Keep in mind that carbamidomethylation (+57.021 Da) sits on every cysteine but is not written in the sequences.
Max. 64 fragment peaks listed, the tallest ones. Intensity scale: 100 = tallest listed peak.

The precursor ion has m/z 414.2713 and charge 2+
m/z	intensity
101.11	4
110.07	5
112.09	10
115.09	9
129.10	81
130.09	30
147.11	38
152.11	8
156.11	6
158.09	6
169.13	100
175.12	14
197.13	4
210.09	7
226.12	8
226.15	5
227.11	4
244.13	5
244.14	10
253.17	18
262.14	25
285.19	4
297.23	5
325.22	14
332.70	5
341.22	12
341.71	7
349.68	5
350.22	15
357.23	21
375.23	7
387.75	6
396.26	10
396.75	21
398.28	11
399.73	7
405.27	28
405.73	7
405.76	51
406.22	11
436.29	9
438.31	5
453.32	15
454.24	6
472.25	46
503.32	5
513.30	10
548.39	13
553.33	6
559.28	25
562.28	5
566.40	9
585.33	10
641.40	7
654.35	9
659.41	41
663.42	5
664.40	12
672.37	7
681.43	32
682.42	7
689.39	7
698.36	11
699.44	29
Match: KPVEVKK
Certainty: 0.60
Also possible: KKPVEVK - 0.25
The evidence is split between these peptides.
Observed mass: 826.528 Da
Peaks accounted for for the leading candidate:
101.11 → a1
129.10 → y1-H2O
130.09 → y1-NH3
147.11 → y1
226.15 → b2
297.23 → a3
325.22 → b3
332.70 → b6-NH3^2
341.22 → b6^2
341.71 → y6-NH3^2
350.22 → y6^2
405.27 → precursor-H2O^2
405.76 → precursor-NH3^2
503.32 → y4
553.33 → b5
663.42 → b6-H2O
664.40 → b6-NH3
681.43 → b6
699.44 → y6

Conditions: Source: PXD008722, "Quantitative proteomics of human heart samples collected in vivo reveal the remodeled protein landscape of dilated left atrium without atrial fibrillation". The sample is from Homo sapiens. The sample: material: right atrium biopsy; clinical group: mitral valve regurgitation; fraction: 10. Proteins were cut into peptides with trypsin. These are HCD spectra acquired on Q Exactive.